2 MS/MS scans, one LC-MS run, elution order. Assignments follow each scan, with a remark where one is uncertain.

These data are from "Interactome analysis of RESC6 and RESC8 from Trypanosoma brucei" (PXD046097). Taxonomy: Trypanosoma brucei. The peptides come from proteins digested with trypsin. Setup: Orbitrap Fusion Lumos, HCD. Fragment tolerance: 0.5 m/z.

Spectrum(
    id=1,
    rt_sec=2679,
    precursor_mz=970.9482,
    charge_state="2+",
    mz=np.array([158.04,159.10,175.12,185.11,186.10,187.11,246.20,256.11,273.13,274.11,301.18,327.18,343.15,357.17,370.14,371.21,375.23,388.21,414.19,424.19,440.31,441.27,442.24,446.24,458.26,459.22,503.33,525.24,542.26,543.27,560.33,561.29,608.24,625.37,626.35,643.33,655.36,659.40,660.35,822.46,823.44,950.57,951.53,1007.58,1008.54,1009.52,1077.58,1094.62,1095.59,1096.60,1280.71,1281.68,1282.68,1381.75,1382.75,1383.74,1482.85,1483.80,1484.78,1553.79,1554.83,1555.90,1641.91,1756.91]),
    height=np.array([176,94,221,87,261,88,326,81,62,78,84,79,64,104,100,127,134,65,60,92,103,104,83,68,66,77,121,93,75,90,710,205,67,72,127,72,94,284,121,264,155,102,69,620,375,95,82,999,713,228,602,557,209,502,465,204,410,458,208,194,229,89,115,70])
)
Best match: unknown

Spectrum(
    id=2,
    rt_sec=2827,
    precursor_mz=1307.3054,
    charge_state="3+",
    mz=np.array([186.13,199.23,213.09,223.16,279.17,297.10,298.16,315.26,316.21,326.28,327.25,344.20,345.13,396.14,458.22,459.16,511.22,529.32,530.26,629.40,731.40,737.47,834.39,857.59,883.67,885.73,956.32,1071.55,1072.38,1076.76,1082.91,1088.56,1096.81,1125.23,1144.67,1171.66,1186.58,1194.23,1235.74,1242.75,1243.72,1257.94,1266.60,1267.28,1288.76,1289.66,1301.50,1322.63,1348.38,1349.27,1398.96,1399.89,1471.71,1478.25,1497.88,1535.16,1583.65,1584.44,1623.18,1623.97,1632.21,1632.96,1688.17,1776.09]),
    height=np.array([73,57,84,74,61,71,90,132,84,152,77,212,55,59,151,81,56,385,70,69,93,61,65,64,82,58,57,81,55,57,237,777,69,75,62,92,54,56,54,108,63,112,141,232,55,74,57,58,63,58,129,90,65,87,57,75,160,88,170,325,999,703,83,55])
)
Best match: unassigned